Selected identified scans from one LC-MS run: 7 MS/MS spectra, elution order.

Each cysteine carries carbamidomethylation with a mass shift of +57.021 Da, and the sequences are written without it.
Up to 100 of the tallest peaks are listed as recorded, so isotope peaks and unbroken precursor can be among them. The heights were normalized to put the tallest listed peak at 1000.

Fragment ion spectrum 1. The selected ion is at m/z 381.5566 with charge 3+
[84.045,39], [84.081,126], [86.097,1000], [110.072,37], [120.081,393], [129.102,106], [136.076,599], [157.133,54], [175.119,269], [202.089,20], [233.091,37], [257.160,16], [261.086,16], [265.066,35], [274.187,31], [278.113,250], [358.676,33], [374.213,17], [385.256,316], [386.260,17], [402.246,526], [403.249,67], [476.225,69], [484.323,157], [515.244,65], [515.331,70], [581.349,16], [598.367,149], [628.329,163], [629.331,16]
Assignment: KQEELLGAVR
Confidence: 99%
Elemental formula: C49H87N15O16
Precursor mass error: +2.1 ppm
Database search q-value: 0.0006
Taxon: Pseudomonas putida
Neutral mass: 1141.648 Da
Stretches of unproven order: K1-Q2, G7-A8
Peak assignments:
ion	m/z
y1	175.119
y2	274.187
y4	402.246
y5	515.331
b2	257.160
b4	515.244
b5	628.329
b2-H2O(2+)	120.081
Imm-E-H2O	84.045
Imm-K-NH3	84.081
Imm-L/I	86.097
y4 M+1	403.249
b5 M+1	629.331

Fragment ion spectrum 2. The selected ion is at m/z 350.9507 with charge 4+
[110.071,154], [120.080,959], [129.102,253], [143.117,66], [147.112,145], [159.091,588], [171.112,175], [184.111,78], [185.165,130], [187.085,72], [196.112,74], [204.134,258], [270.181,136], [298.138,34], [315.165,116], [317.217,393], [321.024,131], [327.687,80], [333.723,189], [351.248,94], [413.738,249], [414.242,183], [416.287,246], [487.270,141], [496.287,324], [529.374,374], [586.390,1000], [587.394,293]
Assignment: KADLFCHLLRK
Confidence: 99%
Elemental formula: C63H105N19O15S
Precursor mass error: -1.5 ppm
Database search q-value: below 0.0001
Taxon: Pseudomonas putida
Neutral mass: 1399.774 Da
Stretches of unproven order: K1-D3, L8-R10
Peak assignments:
ion	m/z
y1	147.112
y4	529.374
y5(2+)	333.723
y6(2+)	413.738
y7(2+)	487.270
b3	315.165
y1-H2O	129.102
b3-NH3	298.138
Imm-H	110.071
Imm-F	120.080
y6(2+) M+1	414.242

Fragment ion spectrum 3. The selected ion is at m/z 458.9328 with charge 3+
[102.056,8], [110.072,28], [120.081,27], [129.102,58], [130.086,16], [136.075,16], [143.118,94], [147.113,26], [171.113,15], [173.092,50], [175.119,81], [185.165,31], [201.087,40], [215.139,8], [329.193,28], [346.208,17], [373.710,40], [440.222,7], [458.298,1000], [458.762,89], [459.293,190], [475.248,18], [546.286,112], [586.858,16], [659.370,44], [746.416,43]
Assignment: TTLTLSVIAEAQK
Confidence: 99%
Elemental formula: C60H107N15O21
Precursor mass error: -0.0 ppm
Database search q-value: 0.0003
Taxon: Pseudomonas putida
Neutral mass: 1373.777 Da
Stretches of unproven order: T1-V7, A11-Q12
Peak assignments:
ion	m/z
y1	147.113
y3	346.208
y4	475.248
y5	546.286
y6	659.370
y1-H2O	129.102
y1-NH3	130.086
Imm-E	102.056

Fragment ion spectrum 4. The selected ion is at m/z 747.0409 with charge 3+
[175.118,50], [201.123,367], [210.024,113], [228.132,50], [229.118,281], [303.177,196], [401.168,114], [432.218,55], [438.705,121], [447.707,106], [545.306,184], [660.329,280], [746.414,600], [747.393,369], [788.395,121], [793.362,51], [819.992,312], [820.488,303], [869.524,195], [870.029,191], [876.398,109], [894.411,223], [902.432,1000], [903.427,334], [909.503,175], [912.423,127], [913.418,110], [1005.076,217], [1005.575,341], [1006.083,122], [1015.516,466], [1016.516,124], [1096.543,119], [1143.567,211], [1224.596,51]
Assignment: EPGHYGAVTLAQINQDLEQR
Confidence: 99%
Elemental formula: C96H151N29O33
Precursor mass error: -0.9 ppm
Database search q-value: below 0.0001
Taxon: Pseudomonas putida
Neutral mass: 2238.101 Da
Stretches of unproven order: E1-T9, L10-A11
Peak assignments:
ion	m/z
y1	175.118
y2	303.177
y3	432.218
y4	545.306
y5	660.329
y6	788.395
y7	902.432
y8	1015.516
y9	1143.567
b9	912.423
b11	1096.543
b12	1224.596
b8-H2O	793.362
b9-H2O	894.411
b9-H2O(2+)	447.707
int. VT	201.123
int. IN	228.132
int. DL	229.118
y8 M+1	1016.516

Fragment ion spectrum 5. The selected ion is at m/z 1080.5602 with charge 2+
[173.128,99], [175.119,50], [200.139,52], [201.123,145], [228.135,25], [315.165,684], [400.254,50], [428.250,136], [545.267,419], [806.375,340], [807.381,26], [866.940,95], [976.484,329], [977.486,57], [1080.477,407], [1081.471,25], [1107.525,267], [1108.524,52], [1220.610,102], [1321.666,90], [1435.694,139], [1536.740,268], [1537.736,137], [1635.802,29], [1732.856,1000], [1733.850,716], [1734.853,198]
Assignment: SLNLPVTNTLMGLGGFPGTDR
Confidence: 99%
Elemental formula: C94H154N26O30S
Precursor mass error: +0.6 ppm
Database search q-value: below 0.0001
Taxon: Pseudomonas putida
Neutral mass: 2159.106 Da
Stretches of unproven order: S1-L2, G12-L13, G14-F16, P17-D20
Peak assignments:
ion	m/z
y1	175.119
y5	545.267
y8	806.375
y10	976.484
y11	1107.525
y12	1220.610
y13	1321.666
y14	1435.694
y15	1536.740
y16	1635.802
y17	1732.856
y17(2+)	866.940
b2	201.123
b3	315.165
b4	428.250
a2	173.128
a4	400.254
int. LN-CO	200.139
int. LN	228.135
y8 M+1	807.381
y10 M+1	977.486
y11 M+1	1108.524
y15 M+1	1537.736
y17 M+1	1733.850
y17 M+2	1734.853

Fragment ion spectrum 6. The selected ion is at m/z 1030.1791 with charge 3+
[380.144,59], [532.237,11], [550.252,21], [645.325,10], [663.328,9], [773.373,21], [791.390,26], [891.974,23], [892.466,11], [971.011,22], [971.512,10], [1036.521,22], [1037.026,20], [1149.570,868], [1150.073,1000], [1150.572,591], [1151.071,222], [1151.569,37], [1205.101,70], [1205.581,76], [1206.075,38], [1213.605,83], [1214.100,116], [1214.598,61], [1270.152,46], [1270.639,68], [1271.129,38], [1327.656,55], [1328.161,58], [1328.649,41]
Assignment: VATYDLQPEMSAPEVTDRIVEAIEQQR
Confidence: 90%
Elemental formula: C132H214N36O47S
Precursor mass error: -0.9 ppm
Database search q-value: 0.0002
Taxon: Pseudomonas putida
Neutral mass: 3087.515 Da
Stretches of unproven order: V1-Y4, P8-E9, S11-A12, P13-R27
Peak assignments:
ion	m/z
y15(2+)	891.974
y17(2+)	971.011
y18(2+)	1036.521
y20(2+)	1149.570
y21(2+)	1213.605
y22(2+)	1270.152
y23(2+)	1327.656
b5	550.252
b6	663.328
b7	791.390
y21-NH3(2+)	1205.101
b5-H2O	532.237
b6-H2O	645.325
b7-H2O	773.373
int. TYD	380.144
y17(2+) M+1	971.512
y18(2+) M+1	1037.026
y20(2+) M+1	1150.073
y20(2+) M+2	1150.572
y20(2+) M+3	1151.071
y21(2+) M+1	1214.100
y21(2+) M+2	1214.598
y23(2+) M+1	1328.161

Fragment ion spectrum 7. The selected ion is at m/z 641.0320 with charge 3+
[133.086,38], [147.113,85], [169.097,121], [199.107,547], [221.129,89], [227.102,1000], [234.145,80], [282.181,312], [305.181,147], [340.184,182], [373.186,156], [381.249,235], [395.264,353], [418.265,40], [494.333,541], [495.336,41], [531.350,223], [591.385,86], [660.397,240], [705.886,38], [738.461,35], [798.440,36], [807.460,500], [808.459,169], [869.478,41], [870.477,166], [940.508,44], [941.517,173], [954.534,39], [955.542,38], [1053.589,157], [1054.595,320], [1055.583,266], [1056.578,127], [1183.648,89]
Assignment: VPALIPFQTFFELLASK
Confidence: 99%
Elemental formula: C95H145N19O23
Precursor mass error: -1.0 ppm
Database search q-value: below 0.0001
Taxon: Pseudomonas putida
Neutral mass: 1920.074 Da
Stretches of unproven order: V1-L4
Peak assignments:
ion	m/z
y1	147.113
y2	234.145
y3	305.181
y4	418.265
y5	531.350
y6	660.397
y7	807.460
y8	954.534
y9	1055.583
y10	1183.648
b4	381.249
b5	494.333
b6	591.385
b7	738.461
int. PA	169.097
int. PAL	282.181
int. PFQ	373.186
int. PALI	395.264
b5 M+1	495.336
y7 M+1	808.459
y8 M+1	955.542
y9 M+1	1056.578

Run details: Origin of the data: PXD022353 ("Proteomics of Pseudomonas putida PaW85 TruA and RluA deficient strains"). Sample organism: Pseudomonas putida KT2440. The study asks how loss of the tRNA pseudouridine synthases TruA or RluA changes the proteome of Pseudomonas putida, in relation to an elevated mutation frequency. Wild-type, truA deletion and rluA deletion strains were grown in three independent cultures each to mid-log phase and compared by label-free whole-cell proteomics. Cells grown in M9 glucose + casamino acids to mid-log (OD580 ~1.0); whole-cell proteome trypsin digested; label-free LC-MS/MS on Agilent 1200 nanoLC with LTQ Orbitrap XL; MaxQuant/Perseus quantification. Conditions of this sample: strain: PaW85 (KT2440 isogenic); material: whole cells; genotype: rluA deletion; medium: M9 glucose + casamino acids; time: mid-log phase. The peptides result from digestion with trypsin. Instrument | LTQ Orbitrap XL.